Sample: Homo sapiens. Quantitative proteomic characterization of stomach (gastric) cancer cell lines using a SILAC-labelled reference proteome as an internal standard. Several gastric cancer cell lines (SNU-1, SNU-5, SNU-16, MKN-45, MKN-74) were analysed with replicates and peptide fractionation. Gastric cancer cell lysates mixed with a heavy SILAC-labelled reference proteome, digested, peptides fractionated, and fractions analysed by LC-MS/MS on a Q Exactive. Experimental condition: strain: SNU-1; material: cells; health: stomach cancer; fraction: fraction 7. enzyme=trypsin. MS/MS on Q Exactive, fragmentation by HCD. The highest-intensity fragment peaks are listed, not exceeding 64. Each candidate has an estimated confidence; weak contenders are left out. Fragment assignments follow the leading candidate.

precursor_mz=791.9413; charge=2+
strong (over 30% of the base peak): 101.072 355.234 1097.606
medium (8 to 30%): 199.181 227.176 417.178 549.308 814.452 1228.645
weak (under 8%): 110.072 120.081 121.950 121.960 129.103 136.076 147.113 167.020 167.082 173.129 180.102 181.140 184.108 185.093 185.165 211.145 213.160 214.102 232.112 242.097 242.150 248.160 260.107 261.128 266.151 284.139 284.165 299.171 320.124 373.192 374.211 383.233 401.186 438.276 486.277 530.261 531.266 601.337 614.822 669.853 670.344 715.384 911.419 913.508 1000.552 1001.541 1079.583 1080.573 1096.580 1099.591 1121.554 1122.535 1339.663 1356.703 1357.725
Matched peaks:
181.140 → y1
438.276 → y4
601.337 → y5
715.384 → y6
814.452 → y7
1000.552 → y9
1097.606 → y10
549.308 → y10 2+
1228.645 → y11
614.822 → y11 2+
1356.703 → y12
227.176 → b2
355.234 → b3
486.277 → b4
1080.573 → y10-NH3
669.853 → y12-H2O 2+
670.344 → y12-NH3 2+
199.181 → a2
167.082 → internal PS-H2O
185.093 → internal PS
232.112 → internal QM-CO
242.150 → internal LQ
260.107 → internal QM
373.192 → internal LQM
101.072 → immonium Q
136.076 → immonium Y
Proposed sequence: LLQMPSVVNYSGLR[Label:13C(6)] (prob. 99%)
Formula: C64[13C]6H117N19O20S; Mass error: +2.3 ppm; Explained intensity: 73%; Bond coverage: 9 of 13; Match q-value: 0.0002; Protein: Inverted formin-2 (INF2, Q27J81); Taxon: Homo sapiens; Neutral mass: 1581.868 Da